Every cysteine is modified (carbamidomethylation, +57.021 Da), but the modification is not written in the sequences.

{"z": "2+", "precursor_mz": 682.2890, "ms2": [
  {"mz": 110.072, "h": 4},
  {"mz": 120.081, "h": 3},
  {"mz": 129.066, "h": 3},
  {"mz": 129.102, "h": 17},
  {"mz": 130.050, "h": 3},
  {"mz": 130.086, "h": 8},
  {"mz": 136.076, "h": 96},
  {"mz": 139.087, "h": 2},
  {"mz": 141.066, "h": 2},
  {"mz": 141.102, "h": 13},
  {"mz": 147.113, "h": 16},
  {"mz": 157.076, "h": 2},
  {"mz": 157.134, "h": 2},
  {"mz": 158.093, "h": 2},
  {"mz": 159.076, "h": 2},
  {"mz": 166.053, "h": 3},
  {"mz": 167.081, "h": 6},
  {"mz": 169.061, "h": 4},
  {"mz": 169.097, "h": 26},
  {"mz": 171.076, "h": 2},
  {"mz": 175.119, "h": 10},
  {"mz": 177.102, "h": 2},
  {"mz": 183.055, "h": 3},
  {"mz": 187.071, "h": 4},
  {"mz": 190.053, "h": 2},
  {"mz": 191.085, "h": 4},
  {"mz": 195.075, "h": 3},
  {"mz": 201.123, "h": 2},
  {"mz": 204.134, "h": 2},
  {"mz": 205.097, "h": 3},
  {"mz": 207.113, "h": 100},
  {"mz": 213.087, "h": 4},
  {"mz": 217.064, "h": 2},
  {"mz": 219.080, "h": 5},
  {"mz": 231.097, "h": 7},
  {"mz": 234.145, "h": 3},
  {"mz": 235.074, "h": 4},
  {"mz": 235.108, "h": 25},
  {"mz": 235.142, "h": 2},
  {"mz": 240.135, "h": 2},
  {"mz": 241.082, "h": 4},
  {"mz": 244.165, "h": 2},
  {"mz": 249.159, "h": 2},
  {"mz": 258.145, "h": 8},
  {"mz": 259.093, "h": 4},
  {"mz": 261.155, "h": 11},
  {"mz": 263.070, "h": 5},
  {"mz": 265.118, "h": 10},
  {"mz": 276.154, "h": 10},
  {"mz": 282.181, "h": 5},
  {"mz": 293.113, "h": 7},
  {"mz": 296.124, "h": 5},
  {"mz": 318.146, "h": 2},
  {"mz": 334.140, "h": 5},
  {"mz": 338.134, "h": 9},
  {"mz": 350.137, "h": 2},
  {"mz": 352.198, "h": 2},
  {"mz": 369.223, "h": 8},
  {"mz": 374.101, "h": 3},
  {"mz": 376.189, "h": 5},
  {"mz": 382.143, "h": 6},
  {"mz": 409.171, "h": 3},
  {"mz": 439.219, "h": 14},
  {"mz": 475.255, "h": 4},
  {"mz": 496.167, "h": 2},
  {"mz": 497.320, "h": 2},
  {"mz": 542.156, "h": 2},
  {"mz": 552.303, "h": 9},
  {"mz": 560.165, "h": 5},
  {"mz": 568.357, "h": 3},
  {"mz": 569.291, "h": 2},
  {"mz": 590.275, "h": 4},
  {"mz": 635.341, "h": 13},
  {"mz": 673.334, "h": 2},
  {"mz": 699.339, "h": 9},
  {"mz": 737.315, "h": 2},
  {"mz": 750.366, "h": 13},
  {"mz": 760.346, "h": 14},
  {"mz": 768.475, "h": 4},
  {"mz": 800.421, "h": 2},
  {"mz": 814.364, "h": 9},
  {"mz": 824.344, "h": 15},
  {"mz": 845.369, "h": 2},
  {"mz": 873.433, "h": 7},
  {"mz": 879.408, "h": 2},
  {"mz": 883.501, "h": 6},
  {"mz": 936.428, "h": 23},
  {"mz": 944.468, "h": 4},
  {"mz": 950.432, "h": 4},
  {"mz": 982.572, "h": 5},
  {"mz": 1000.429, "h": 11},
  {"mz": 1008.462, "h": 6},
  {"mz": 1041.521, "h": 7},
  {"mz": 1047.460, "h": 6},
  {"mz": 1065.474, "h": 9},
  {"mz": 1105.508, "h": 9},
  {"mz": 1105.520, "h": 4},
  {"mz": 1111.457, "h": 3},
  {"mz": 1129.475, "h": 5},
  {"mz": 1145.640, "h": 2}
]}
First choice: AYEGEN[+0.9840]M[+15.9949]LYEK
How sure: high
Close rivals: -
Mods: deamidation on N6 and oxidation on M7; Calculated monoisotopic mass: 1362.5649 Da; Precursor error: -1.1 ppm; Matched intensity: 57%; Backbone bonds with an ion: 8 of 10
Fragment annotation: 129.10 (y1-H2O+), 130.09 (y1-NH3+), 136.08 (Imm-Y), 147.11 (y1+), 159.08 (internal EG-CO), 169.06 (internal EG-H2O), 187.07 (internal EG), 207.11 (a2+), 235.07 (internal N[+0.9840]M[+15.9949]-CO), 235.11 (b2+), 258.15 (y2-H2O+), 263.07 (internal N[+0.9840]M[+15.9949]), 265.12 (internal YE-CO), 276.15 (y2+), 293.11 (internal YE), 350.14 (internal YEG), 439.22 (y3+), 552.30 (y4+), 635.34 (y5-CH4SO+), 699.34 (y5+), 750.37 (y6-CH4SO+), 814.36 (y6+), 879.41 (y7-CH4SO+), 936.43 (y8-CH4SO+), 1000.43 (y8+), 1065.47 (y9-CH4SO+), 1111.46 (y9-H2O+), 1129.48 (y9+)

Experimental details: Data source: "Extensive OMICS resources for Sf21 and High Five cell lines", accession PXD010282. Species in the dataset: Spodoptera frugiperda and Trichoplusia ni. The proteins were cleaved with trypsin. Fragment m/z values are singly charged equivalents where a charge could be assigned, and as recorded otherwise.